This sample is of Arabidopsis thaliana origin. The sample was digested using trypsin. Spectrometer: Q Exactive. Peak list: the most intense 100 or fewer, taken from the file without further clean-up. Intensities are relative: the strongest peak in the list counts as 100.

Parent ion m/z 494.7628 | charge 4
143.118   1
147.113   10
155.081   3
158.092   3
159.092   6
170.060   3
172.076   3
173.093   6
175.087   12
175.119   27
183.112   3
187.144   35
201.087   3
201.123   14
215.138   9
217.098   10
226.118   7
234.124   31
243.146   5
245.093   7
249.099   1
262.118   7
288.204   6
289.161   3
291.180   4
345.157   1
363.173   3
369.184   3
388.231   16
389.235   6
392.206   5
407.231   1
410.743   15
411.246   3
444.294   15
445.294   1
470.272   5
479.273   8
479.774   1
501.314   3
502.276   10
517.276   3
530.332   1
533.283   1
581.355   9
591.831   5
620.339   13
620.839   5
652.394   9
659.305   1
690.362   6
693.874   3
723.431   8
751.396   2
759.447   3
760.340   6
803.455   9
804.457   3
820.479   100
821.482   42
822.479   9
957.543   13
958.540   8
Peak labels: y1 at 175.119; y2 at 288.204; y4 at 444.294; y5 at 581.355; y5²⁺ at 291.180; y6 at 652.394; y7 at 723.431; y8 at 820.479; y8²⁺ at 410.743; y9 at 957.543; y9²⁺ at 479.273; y11²⁺ at 591.831; y12²⁺ at 620.339; y13²⁺ at 693.874; b2 at 262.118; y1-NH3 at 158.092; y8-NH3 at 803.455; b2-NH3 at 245.093; b3-H2O at 345.157; a2 at 234.124; int(GP) at 155.081; int(TL-CO) at 187.144; int(TL) at 215.138; int(PQ) at 226.118; int(PAAHGV) at 533.283; y8²⁺ M+1 at 411.246; y4 M+1 at 445.294; y9²⁺ M+1 at 479.774; y12²⁺ M+1 at 620.839; y8-NH3 M+1 at 804.457; y8 M+1 at 821.482; y8 M+2 at 822.479; y9 M+1 at 958.540
Proposed peptide: NFTLNFGPQHPAAHGVLR
Probability: 0.99
Theoretical neutral mass: 1975.0177 Da
Error: +2.2 ppm
Explained intensity: 73%
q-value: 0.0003